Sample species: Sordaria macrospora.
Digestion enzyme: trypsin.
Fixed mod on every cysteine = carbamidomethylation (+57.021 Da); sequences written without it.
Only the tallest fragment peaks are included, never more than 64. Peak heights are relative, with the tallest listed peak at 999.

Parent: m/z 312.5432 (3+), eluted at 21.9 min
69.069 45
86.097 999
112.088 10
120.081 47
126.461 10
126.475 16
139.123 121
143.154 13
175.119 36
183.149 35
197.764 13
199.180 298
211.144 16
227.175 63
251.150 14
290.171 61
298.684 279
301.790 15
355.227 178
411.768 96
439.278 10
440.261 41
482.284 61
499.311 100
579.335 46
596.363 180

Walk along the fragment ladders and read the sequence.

Precursor (3+) at m/z 312.5432: neutral mass 934.608 Da.

The y series goes from the C-terminus, and its starting value is water plus a proton (19.018):
y1 175.119: +156.101 = R
y(n) 499.311: +324.192 = residues left unassigned
y(n) 596.363: +97.052 = P
From the last y ion up to MH+: 339.25 = residues left unassigned

So far the sequence reads {339.25}P{324.192}R, with masses in place of the unread parts.

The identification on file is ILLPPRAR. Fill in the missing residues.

ILL accounts for the 339.25 gap (calc. 339.252).
PRA accounts for the 324.192 gap (calc. 324.191).
Total: 934.608 Da calculated, 934.608 Da from the precursor.

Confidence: confident
Marked peaks: 86.097 is imm L/I, 112.088 is imm R-NH3, 175.119 is y1, 183.149 is internal LP-CO, 199.180 is a2, 211.144 is internal LP, 227.175 is b2, 290.171 is y5-NH3(2+), 298.684 is y5(2+), 355.227 is y6(2+), 411.768 is y7(2+), 482.284 is y4-NH3, 499.311 is y4, 579.335 is y5-NH3, 596.363 is y5